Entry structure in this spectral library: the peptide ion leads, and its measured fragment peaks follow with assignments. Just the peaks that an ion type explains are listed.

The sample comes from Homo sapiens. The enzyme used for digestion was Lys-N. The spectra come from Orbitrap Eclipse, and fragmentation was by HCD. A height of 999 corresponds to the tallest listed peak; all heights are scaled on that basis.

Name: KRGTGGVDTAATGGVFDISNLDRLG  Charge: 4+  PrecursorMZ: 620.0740
120.081 <999> "immonium F"
263.100 <152> "int. FD"
345.224 <159> "y3"
460.249 <368> "y4"
472.247 <158> "b10++"
507.764 <144> "b11++"
573.333 <192> "y5"
606.312 <150> "b14-H2O++"
615.313 <473> "b14++"
664.853 <367> "b15++"
687.381 <364> "y6"
729.375 <219> "b16-H2O++"
738.379 <215> "b16++"
774.405 <862> "y7"
795.897 <364> "b17++"
P(correct): 0.99